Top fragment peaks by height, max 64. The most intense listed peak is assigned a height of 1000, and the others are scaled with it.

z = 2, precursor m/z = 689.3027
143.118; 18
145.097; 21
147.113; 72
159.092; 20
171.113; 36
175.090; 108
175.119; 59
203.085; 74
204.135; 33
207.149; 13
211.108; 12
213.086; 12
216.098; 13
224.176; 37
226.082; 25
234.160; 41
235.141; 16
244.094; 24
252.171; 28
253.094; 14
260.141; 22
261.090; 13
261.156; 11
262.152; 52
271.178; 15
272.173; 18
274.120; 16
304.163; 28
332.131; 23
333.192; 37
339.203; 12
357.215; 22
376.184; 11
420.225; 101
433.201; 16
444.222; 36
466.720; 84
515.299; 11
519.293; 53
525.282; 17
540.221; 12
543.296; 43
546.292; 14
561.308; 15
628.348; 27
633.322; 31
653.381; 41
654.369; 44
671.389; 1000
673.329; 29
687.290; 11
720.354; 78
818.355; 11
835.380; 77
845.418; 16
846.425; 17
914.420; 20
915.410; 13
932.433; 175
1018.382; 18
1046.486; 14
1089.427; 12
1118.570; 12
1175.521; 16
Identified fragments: 932.433: y8; 175.090: a2; 466.720: y8++; 720.354: y6; 835.380: y7; 203.085: b2; 175.119: y1; 633.322: y5; 304.163: y2; 332.131: b3; 914.420: y8-H2O; 1175.521: y10; 433.201: y3; 1046.486: y9; 546.292: y4; 915.410: y8-NH3; 818.355: y7-NH3
First choice: AMENPN(+0.98)SSIEER
Assignment confidence: high
Mods: deamidation on N6; Molecular formula: C54H88N16O24S; Calculated mass: 1376.5878 Da; Precursor mass error: +2.2 ppm; Share of listed intensity explained: 28%; Bond coverage: 10 of 11; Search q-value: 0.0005; Species: Bombyx mori; Measured neutral mass: 1376.591 Da; Order not fixed by the main ion series: A1-M2

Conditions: Organism(s): Bombyx mori. Sample conditions: material: whole animal; time: egg, freshly laid (white); stage: egg. Digestion: trypsin. MS instrument: Orbitrap Exploris 480 | fragmentation: HCD.